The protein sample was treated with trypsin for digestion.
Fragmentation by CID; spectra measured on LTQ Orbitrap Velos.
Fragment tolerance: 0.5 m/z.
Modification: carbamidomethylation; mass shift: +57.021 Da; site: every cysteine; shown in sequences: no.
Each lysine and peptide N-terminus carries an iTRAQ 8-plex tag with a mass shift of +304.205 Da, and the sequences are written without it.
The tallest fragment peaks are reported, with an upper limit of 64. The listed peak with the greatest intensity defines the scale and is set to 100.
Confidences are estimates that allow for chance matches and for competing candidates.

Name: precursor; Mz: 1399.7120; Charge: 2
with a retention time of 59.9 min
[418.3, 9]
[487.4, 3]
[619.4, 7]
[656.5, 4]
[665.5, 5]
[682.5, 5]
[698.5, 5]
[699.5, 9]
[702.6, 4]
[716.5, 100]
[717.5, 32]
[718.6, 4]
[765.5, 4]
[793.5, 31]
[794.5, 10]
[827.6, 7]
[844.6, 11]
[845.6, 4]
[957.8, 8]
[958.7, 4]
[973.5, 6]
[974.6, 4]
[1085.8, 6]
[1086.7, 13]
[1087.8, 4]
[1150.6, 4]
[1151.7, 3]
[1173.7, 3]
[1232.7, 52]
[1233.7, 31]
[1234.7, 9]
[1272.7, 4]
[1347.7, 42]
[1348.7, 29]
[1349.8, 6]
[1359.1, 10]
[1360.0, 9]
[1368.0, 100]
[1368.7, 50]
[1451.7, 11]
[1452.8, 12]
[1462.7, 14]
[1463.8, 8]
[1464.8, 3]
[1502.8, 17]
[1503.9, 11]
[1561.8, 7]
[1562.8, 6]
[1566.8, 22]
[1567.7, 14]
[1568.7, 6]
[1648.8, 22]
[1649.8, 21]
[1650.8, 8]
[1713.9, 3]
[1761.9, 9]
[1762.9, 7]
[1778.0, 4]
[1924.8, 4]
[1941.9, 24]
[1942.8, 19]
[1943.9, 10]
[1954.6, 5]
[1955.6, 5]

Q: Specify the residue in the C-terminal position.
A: R = arginine.

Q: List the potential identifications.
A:
  LSCQPM(ox)LSVDDFQLQPPVTFR, 0.99

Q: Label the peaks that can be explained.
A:
ion	m/z
b(1)	418.3
b(2)-18	487.4
y(5)	619.4
y(6)-18	698.5
y(6)	716.5
y(6)+i	717.5
a(4)	765.5
b(4)	793.5
b(4)+i	794.5
y(7)	844.6
y(7)+i	845.6
y(8)	957.8
y(8)+i	958.7
y(9)	1085.8
b(7)	1150.6
b(7)+i	1151.7
y(10)	1232.7
y(10)+i	1233.7
y(11)	1347.7
y(11)+i	1348.7
b(10)	1451.7
b(10)+i	1452.8
y(12)	1462.7
y(12)+i	1463.8
y(13)	1561.8
y(13)+i	1562.8
b(11)	1566.8
b(11)+i	1567.7
y(14)	1648.8
y(14)+i	1649.8
b(12)	1713.9
y(15)	1761.9
y(15)+i	1762.9

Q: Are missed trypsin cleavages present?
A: No missed cleavages.

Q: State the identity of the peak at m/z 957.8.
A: The peak at m/z 957.8 belongs to y(8), i.e. the last 8 residues (LQPPVTFR), charge 1+.

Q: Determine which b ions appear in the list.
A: b1, b4, b7, b10, b11 and b12.

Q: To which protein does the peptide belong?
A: Nucleoplasmin-3 (Npm3, D3ZYK9, Rattus norvegicus), residues 103 to 123 (not unique: other genes encoding it, 1).